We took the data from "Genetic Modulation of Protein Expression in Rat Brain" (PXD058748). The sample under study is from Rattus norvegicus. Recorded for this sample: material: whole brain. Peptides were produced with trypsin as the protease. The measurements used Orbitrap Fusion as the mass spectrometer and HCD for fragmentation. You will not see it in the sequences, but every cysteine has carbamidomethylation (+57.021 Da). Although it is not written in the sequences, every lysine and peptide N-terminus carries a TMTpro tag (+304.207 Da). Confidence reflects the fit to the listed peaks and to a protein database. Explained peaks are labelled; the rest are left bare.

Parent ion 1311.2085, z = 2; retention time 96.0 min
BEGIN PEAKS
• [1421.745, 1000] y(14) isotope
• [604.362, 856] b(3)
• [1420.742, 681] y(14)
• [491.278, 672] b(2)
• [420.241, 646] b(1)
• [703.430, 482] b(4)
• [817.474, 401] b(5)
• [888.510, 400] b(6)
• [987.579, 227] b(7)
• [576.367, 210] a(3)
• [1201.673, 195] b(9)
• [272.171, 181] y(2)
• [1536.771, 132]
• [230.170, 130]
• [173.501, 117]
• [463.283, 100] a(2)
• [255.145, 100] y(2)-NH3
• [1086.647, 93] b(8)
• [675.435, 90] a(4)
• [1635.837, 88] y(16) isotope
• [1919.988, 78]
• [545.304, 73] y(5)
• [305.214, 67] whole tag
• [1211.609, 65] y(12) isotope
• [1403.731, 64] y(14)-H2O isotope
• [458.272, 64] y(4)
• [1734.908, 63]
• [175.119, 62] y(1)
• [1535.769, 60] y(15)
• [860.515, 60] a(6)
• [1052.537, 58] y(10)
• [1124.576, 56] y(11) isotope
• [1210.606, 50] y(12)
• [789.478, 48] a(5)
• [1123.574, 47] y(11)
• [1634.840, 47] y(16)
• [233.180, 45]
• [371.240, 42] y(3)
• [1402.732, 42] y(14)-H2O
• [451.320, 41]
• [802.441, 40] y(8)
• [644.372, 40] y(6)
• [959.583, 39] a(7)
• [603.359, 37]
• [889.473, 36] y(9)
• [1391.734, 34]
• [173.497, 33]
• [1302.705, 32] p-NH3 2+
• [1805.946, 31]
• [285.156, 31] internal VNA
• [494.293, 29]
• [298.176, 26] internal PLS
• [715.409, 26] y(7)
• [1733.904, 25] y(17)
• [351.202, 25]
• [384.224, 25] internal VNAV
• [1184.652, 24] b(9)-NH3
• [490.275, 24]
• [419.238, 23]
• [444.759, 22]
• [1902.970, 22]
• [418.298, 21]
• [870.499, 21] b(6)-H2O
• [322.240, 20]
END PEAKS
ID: DALVNAVVDPLSAYSSAVSSVPR (very strong)
Mass error: -0.3 ppm; Share of listed intensity explained: 89%; Backbone bonds with an ion: 21 of 22; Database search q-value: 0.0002; Protein: SEC24 homolog B, COPII coat complex component (Sec24b, A0ABK0LR69); Protein positions: 1056-1078; Taxon: Rattus norvegicus; Residues whose order the peaks leave open: P10-L11